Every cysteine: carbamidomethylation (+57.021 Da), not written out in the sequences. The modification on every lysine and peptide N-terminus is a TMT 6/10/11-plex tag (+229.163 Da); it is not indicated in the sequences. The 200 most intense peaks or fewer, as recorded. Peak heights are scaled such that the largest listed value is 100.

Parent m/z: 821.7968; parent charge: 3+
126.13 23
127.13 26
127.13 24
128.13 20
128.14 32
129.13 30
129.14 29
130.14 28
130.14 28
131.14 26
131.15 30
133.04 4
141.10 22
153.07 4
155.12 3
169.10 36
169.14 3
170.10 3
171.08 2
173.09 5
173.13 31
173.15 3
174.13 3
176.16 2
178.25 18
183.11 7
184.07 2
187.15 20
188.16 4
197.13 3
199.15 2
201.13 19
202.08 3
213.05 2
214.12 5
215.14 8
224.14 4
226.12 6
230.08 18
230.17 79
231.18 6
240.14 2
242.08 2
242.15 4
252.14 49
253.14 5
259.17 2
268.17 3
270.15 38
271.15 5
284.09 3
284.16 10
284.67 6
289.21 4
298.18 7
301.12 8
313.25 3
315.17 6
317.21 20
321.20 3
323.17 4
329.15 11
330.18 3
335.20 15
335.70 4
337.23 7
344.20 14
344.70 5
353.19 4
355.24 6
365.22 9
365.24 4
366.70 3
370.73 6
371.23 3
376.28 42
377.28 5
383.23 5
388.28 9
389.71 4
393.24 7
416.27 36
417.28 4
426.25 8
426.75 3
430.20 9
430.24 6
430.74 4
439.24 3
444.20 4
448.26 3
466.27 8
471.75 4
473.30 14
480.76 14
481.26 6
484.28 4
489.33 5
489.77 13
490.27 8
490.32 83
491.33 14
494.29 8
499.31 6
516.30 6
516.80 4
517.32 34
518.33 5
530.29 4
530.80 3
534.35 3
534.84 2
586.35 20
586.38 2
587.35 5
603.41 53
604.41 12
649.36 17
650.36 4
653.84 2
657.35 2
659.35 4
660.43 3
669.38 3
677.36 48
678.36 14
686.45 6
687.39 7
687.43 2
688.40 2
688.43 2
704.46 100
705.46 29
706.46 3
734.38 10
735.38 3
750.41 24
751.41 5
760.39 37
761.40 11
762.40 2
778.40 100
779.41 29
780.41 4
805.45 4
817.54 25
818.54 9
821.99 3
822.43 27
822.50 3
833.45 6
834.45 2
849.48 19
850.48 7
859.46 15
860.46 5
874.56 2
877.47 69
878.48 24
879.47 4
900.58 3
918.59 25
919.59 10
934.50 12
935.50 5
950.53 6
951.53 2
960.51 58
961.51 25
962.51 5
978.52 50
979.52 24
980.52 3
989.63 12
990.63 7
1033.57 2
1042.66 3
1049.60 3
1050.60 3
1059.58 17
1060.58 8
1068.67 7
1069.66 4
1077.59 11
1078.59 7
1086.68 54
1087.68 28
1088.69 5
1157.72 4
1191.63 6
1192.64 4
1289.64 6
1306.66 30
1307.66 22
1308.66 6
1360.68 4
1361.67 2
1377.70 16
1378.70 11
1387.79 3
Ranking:
* SVTCTVTVNDAPATITLNK (0.99)
Molecular formula: C100[13C]8H185N25[15N]2O35S
Error: +9.3 ppm
Backbone bonds with an ion: 18 of 18
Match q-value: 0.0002
Order not fixed by the main ion series: none
Matched peaks: 376.28 -> y1 +K, 490.32 -> y2 +N, 603.41 -> y3 +L, 704.46 -> y4 +T, 817.54 -> y5 +I, 918.59 -> y6 +T, 989.63 -> y7 +A, 1086.68 -> y8 +P, 1157.72 -> y9 +A, 317.21 -> b1 +S, 416.27 -> b2 +V, 517.32 -> b3 +T, 677.36 -> b4 +C, 778.40 -> b5 +T, 877.47 -> b6 +V, 978.52 -> b7 +T, 1077.59 -> b8 +V, 1191.63 -> b9 +N, 1306.66 -> b10 +D, 1377.70 -> b11 +A, 473.30 -> y2-17, 586.38 -> y3-17, 686.45 -> y4-18, 687.43 -> y4-17, 900.58 -> y6-18, 1068.67 -> y8-18, 534.84 -> y8-18^2, 499.31 -> b3-18, 659.35 -> b4-18, 760.39 -> b5-18, 859.46 -> b6-18, 960.51 -> b7-18, 1059.58 -> b8-18, 1289.64 -> b10-17, 1360.68 -> b11-17, 289.21 -> a1, 388.28 -> a2, 489.33 -> a3, 649.36 -> a4, 750.41 -> a5, 849.48 -> a6, 950.53 -> a7, 1049.60 -> a8, 141.10 -> AP-28 internal, 169.10 -> AP internal, 173.09 -> AT internal, 173.13 -> VT-28 internal, 183.11 -> VT-18 internal, 187.15 -> TI-28 internal, 197.13 -> TI-18 internal, 201.13 -> VT internal, 202.08 -> ND-28 internal, 214.12 -> VN internal, 215.14 -> TI internal, 230.08 -> ND internal, 240.14 -> APA internal, 252.14 -> PAT-18 internal, 270.15 -> PAT internal, 301.12 -> NDA internal, 315.17 -> TVN internal, 329.15 -> VND internal, 383.23 -> PATI internal, 430.20 -> TVND internal, 484.28 -> PATIT internal, 133.04 -> imm(C(cam)), 230.17 -> whole tag, 126.13 -> reporter, 127.13 -> reporter, 127.13 -> reporter, 128.13 -> reporter, 128.14 -> reporter, 129.13 -> reporter, 129.14 -> reporter, 130.14 -> reporter, 130.14 -> reporter, 131.14 -> reporter, 131.15 -> reporter, 170.10 -> AP internal+i, 174.13 -> VT-28 internal+i, 231.18 -> whole tag+i, 253.14 -> PAT-18 internal+i, 271.15 -> PAT internal+i, 377.28 -> y1+i, 417.28 -> b2+i, 491.33 -> y2+i, 518.33 -> b3+i, 604.41 -> y3+i, 650.36 -> a4+i, 678.36 -> b4+i, 705.46 -> y4+i, 706.46 -> y4+2i, 751.41 -> a5+i, 761.40 -> b5-18+i, 762.40 -> b5-18+2i, 779.41 -> b5+i, 780.41 -> b5+2i, 818.54 -> y5+i, 850.48 -> a6+i, 860.46 -> b6-18+i, 878.48 -> b6+i, 879.47 -> b6+2i, 919.59 -> y6+i, 951.53 -> a7+i, 961.51 -> b7-18+i, 962.51 -> b7-18+2i, 979.52 -> b7+i, 980.52 -> b7+2i, 990.63 -> y7+i, 1050.60 -> a8+i, 1060.58 -> b8-18+i, 1078.59 -> b8+i, 1087.68 -> y8+i, 1088.69 -> y8+2i, 1192.64 -> b9+i, 1307.66 -> b10+i, 1308.66 -> b10+2i, 1361.67 -> b11-17+i, 1378.70 -> b11+i

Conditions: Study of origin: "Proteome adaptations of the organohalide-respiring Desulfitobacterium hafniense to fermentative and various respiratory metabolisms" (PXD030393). Organism: Desulfitobacterium hafniense DCB-2. Sample conditions: strain: DCB-2; material: cells; extract: OFF-Gel peptide fraction; fraction: 07. Proteolysis was carried out with trypsin. Measured on Orbitrap Fusion Lumos (HCD).